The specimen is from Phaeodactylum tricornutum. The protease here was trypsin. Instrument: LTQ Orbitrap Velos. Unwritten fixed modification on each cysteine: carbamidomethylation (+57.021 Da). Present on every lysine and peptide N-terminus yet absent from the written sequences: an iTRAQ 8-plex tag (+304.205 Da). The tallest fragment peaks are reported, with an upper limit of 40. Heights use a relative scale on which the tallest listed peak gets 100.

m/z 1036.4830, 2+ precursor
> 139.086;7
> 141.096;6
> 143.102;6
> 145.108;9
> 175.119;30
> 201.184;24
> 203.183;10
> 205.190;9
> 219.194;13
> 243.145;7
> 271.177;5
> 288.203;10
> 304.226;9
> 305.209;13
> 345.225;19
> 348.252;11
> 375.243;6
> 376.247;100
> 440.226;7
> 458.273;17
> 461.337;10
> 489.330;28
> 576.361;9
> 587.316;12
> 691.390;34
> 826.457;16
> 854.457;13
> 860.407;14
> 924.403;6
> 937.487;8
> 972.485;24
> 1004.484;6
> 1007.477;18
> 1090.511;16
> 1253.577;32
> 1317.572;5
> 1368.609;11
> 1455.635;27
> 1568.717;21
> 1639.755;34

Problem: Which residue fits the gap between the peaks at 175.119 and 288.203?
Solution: gap=113.084; residue=leucine or isoleucine (L/I); residue mass=113.084

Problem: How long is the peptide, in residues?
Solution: Residue count: 15.

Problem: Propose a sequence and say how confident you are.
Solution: ALSDYM(ox)FGSEESM(ox)IR (near certain, 99%)

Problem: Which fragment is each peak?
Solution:
y1 175.119
y2 288.203
y8 924.403
b1 376.247
b2 489.330
b3 576.361
b4 691.390
b5 854.457
y2-NH3 271.177
y4-CH4SO 458.273
y5-CH4SO 587.316
y8-CH4SO 860.407
y9-CH4SO 1007.477
y11-CH4SO 1317.572
b6-CH4SO 937.487
a1 348.252
a2 461.337
a5 826.457
prec-CH4SO++ 1004.484
whole tag 305.209